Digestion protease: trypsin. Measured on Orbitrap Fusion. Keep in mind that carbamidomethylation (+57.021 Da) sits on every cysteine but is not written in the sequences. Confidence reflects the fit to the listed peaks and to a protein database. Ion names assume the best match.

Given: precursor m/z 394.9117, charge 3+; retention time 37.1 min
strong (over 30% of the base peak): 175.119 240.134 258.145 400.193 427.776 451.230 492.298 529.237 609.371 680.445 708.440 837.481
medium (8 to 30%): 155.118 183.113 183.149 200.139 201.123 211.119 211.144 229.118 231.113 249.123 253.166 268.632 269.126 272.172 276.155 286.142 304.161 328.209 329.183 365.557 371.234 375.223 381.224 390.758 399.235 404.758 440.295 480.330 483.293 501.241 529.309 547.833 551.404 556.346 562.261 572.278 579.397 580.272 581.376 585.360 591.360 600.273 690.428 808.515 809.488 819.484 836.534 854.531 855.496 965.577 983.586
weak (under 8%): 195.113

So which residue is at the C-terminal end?
Lysine, K.

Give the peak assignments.
y2 +EK (276.155), y3 +V (375.223), y5 +PI (585.360), y6++ +R (371.234), y7++ +L (427.776), y8 +E (983.586), y8++ (492.298), y9++ +K (556.346), b2 +AK (200.139), b3 +E (329.183), b7++ (404.758), y2-H2O (258.145), y7-H2O (836.534), y8-H2O (965.577), y8-H2O++ (483.293), y9-NH3++ (547.833), b2-NH3 (183.113), internal ELR-H2O (381.224), internal ELR (399.235), internal LRPI (480.330)

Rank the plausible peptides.
AKELRPIVEK
Certainty: 99%
Alternatives: n/a
Further peaks fit a co-eluting peptide: ARGDEAEFER (3+, m/z 393.85): y1 (175.119), y2 (304.161), b4 (400.193), y3 (451.230), b5 (529.237), y4 (580.272), b6 (600.273)